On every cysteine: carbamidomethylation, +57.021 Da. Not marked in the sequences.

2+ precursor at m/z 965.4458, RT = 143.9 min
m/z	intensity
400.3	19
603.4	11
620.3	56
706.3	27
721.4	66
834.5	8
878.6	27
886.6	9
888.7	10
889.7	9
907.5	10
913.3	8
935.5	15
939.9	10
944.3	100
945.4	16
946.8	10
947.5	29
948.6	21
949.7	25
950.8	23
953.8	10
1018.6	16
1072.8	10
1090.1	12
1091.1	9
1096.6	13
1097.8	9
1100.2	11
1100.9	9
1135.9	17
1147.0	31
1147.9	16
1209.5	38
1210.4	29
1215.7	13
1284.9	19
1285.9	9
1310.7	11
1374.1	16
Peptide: (+43.01)-MNFGNVSTAMITPFDNK
Probability correct: 0.40
Runners-up: something unlisted - 0.60
Ions assigned: 620.3 = y5, 721.4 = y6 +T, 834.5 = y7 +I, 878.6 = y16++, 706.3 = b6, 1096.6 = b10, 1209.5 = b11 +I, 1310.7 = b12 +T, 1018.6 = y9-H2O, 947.5 = y8-H2O or b9-H2O, 1210.4 = b11 13C

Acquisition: Derived from Bacillus subtilis subsp. subtilis str. 168. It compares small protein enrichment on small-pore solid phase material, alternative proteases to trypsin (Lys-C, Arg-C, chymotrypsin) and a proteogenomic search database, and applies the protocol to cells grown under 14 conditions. Recorded for this sample: strain: 168 trp+; material: cells; extract: Lys-C digest; method: LTQ Orbitrap Elite, CID. Protein digestion was performed with trypsin. How were the ions fragmented? By CID. Fragment m/z values are accurate only to about 0.5.